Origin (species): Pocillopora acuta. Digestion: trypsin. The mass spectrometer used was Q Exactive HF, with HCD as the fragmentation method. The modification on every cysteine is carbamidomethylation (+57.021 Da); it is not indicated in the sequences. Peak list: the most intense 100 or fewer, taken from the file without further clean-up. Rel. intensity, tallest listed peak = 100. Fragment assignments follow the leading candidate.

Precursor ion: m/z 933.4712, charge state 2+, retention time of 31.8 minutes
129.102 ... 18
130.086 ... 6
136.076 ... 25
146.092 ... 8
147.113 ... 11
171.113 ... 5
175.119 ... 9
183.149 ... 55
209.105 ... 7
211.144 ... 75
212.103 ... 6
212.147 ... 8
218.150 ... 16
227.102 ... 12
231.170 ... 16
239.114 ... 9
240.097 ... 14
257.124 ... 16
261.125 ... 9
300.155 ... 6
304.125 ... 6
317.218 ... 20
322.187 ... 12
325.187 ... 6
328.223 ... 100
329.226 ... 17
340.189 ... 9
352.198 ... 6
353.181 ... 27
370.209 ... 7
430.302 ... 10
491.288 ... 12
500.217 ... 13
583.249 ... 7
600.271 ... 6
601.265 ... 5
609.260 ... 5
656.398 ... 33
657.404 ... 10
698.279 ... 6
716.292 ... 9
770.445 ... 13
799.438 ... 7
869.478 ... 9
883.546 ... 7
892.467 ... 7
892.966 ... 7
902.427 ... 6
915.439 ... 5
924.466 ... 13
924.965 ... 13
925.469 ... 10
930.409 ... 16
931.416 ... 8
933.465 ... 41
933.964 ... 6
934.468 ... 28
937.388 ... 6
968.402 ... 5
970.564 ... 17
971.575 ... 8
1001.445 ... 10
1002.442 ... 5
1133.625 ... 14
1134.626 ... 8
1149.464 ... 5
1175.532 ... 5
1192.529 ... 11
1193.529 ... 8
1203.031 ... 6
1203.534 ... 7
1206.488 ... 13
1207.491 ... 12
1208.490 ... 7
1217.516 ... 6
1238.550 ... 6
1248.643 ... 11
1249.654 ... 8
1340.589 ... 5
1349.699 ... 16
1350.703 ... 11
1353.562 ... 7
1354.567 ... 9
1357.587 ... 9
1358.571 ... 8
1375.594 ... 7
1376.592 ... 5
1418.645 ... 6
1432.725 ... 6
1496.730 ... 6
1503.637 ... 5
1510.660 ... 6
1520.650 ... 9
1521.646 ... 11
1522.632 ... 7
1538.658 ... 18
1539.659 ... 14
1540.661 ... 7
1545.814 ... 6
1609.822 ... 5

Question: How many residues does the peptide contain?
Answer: It has 16 residues.

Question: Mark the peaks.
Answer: 129.102 -> y1-H2O, 130.086 -> y1-NH3, 136.076 -> immonium Y, 147.113 -> y1, 218.150 -> y2, 239.114 -> b2-H2O, 240.097 -> b2-NH3, 257.124 -> b2, 317.218 -> y3, 325.187 -> internal-LNP, 340.189 -> internal-PEI, 352.198 -> b3-H2O, 353.181 -> b3-NH3, 370.209 -> b3, 430.302 -> y4, 500.217 -> b4-NH3, 600.271 -> b5-H2O, 601.265 -> b5-NH3, 656.398 -> y6, 657.404 -> y6 13C, 716.292 -> b6-NH3, 770.445 -> y7, 924.466 -> parent-H2O(2+), 924.965 -> parent-H2O(2+) 13C, 925.469 -> parent-H2O(2+) 13C2, 933.465 -> parent(2+), 933.964 -> parent(2+) 13C, 970.564 -> y9, 971.575 -> y9 13C, 1133.625 -> y10, 1134.626 -> y10 13C, 1192.529 -> b10-H2O, 1193.529 -> b10-H2O 13C, 1248.643 -> y11, 1249.654 -> y11 13C, 1349.699 -> y12, 1350.703 -> y12 13C, 1418.645 -> b12-H2O, 1432.725 -> y13-CH4SO, 1496.730 -> y13, 1545.814 -> y14-CH4SO, 1609.822 -> y14

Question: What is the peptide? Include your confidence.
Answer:
1. QQLM(ox)TDYSLNPEIVAK, 0.99